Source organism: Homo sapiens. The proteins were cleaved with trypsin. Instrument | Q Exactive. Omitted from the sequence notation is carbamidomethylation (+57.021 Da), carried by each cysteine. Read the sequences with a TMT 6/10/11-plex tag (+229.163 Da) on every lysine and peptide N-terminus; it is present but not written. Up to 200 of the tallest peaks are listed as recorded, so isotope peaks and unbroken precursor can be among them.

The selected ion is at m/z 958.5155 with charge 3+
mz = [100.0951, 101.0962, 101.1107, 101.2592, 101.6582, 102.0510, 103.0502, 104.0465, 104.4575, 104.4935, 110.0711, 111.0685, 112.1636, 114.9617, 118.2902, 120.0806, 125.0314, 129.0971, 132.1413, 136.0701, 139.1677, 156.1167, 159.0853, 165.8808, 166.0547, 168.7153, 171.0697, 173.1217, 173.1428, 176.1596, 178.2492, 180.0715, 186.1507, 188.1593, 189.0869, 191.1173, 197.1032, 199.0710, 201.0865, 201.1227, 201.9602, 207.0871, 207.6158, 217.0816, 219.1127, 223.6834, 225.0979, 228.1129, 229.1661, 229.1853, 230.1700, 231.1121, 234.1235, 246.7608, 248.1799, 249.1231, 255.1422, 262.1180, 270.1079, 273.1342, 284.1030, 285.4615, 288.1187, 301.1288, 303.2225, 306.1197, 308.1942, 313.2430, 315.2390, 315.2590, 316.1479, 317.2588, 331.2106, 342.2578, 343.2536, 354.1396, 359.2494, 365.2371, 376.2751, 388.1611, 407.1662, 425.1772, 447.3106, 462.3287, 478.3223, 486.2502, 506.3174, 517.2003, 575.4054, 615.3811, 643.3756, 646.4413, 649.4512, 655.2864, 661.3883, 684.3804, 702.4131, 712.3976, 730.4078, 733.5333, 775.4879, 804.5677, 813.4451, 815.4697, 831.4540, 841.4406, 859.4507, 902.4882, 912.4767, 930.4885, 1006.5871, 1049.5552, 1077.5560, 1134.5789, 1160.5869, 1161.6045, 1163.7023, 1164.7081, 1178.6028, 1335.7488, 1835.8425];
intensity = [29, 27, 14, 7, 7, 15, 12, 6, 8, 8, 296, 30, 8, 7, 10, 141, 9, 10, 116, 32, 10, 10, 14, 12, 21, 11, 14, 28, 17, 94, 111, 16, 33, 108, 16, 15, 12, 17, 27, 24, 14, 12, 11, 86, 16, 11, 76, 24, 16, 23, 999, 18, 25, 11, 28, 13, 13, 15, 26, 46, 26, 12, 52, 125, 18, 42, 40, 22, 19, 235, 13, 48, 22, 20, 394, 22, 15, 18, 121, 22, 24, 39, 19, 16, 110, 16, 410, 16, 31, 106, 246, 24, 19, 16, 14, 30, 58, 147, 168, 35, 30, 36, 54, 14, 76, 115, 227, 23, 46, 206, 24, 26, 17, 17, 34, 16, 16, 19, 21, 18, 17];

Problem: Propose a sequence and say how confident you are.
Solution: LYHSEAFTVNFGDTEEAKK
Reliability: very strong

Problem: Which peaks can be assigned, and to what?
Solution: [(110.0711, "imm(H)"), (120.0806, "imm(F)"), (189.0869, "SE-CO internal"), (191.1173, "AF-CO internal"), (197.1032, "HS-CO internal"), (199.0710, "SE-H2O internal"), (201.0865, "EA internal"), (201.1227, "TV internal"), (207.0871, "HS-H2O internal"), (217.0816, "SE internal"), (219.1127, "AF internal"), (225.0979, "HS internal"), (230.1700, "tag ion"), (231.1121, "FT-H2O internal"), (234.1235, "NF-CO internal"), (249.1231, "FT internal"), (262.1180, "NF internal"), (270.1079, "SEA-H2O internal"), (273.1342, "YH-CO internal"), (288.1187, "SEA internal"), (301.1288, "YH internal"), (315.2590, "a1"), (343.2536, "b1"), (354.1396, "HSE internal"), (359.2494, "y1-NH3"), (376.2751, "y1"), (388.1611, "YHS internal"), (425.1772, "HSEA internal"), (478.3223, "a2"), (506.3174, "b2"), (517.2003, "YHSE internal"), (615.3811, "a3"), (643.3756, "b3"), (702.4131, "a4"), (712.3976, "b4-H2O"), (730.4078, "b4"), (733.5333, "y2"), (804.5677, "y3"), (831.4540, "a5"), (841.4406, "b5-H2O"), (859.4507, "b5"), (902.4882, "a6"), (912.4767, "b6-H2O"), (930.4885, "b6"), (1049.5552, "a7"), (1077.5560, "b7"), (1160.5869, "b8-H2O"), (1163.7023, "y6"), (1164.7081, "y6 13C"), (1178.6028, "b8"), (1335.7488, "y8")]